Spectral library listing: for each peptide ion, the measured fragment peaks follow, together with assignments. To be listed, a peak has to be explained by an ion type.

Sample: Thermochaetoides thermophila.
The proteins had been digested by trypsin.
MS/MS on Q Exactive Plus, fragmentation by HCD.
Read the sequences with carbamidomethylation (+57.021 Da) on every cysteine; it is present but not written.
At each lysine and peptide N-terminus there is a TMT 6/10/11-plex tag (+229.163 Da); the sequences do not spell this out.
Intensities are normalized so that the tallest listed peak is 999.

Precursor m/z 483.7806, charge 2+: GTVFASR
112.087	156	imm. R-NH3
120.081	275	imm. F
158.092	294	y1-NH3
175.119	988	y1
230.170	597	whole tag
245.124	316	y2-NH3
262.150	52	y2
287.191	88	b1
316.160	165	y3-NH3
333.187	88	y3
388.239	203	b2
459.312	123	a3
463.229	78	y4-NH3
474.776	482	prec-H2O++
480.255	98	y4
487.306	764	b3
579.323	93	y5
606.381	144	a4
634.375	999	b4
677.417	127	a5
680.372	127	y6
705.413	790	b5
764.452	84	a6
774.436	67	b6-H2O
792.449	277	b6
Match probability: 99%

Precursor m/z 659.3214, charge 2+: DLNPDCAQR
133.042	59	imm. C(cam)
175.119	426	y1
230.169	255	whole tag
286.150	116	y2-NH3
303.176	58	y2
345.196	611	b1
357.186	54	y3-NH3
374.213	48	y3
430.286	111	a2
458.279	259	b2
517.218	50	y4-NH3
534.244	999	y4
544.328	112	a3
572.214	48	int(PDCAQ)
572.323	789	b3
650.317	103	prec-H2O++
650.812	269	prec-NH3++
669.374	57	b4
729.296	107	y6-NH3
746.323	404	y6
784.402	902	b5
843.343	94	y7-NH3
860.366	254	y7
916.437	80	a6
944.433	230	b6
973.450	586	y8
1015.470	221	b7
1143.527	135	b8
Match probability: 99%

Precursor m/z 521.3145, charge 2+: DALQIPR
112.087	47	imm. R-NH3
157.108	18	y1-H2O
158.092	43	y1-NH3
175.119	170	y1
230.170	149	whole tag
255.144	449	y2-NH3
272.171	168	y2
313.186	30	int(ALQ)
345.196	170	b1
368.228	35	y3-NH3
385.254	42	y3
388.239	29	a2
416.233	150	b2
501.323	27	a3
512.310	59	prec-H2O++
529.317	331	b3
626.398	74	y5
629.382	73	a4
657.376	999	b4
697.435	441	y6
742.465	86	a5
753.440	18	b5-NH3
770.460	464	b5
Match probability: 99%

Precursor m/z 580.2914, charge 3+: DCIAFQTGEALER
120.080	534	imm. F
159.076	26	int(TG)
175.118	138	y1
187.071	26	int(GE)
230.170	82	whole tag
258.108	23	int(GEA)
276.134	81	int(FQ)
287.133	24	y2-NH3
288.119	19	int(TGE)
304.161	49	y2
345.197	39	b1
400.218	19	y3-NH3
417.245	66	y3
443.223	54	y8-H2O++
477.232	45	a2
488.281	202	y4
505.227	393	b2
590.315	133	a3
617.324	112	y5
618.311	523	b3
661.352	82	a4
674.346	437	y6
689.348	999	b4
757.382	29	y7-H2O
775.393	595	y7
808.421	66	a5
836.416	249	b5
885.440	74	y8-H2O
886.427	164	y8-NH3
903.452	192	y8
964.473	64	b6
1032.505	41	y9-H2O
1050.519	105	y9
Match probability: 99%

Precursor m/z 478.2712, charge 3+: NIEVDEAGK
102.055	39	imm. E
215.102	84	int(VD)
217.081	65	int(DE-CO)
217.152	27	y2++
230.170	218	whole tag
245.076	155	int(DE)
252.670	18	y3++
326.134	25	int(EVD-H2O)
344.146	16	int(EVD)
344.212	154	b1
376.275	195	y1
429.301	89	a2
433.296	999	y2
457.296	319	b2
504.333	467	y3
558.344	75	a3
586.338	828	b3
615.364	59	y4-H2O
633.375	111	y4
657.413	37	a4
667.396	22	b4-H2O
685.407	207	b4
748.402	117	y5
782.422	27	b5-H2O
800.434	551	b5
901.484	38	a6
911.471	19	b6-H2O
929.476	156	b6
Match probability: 99%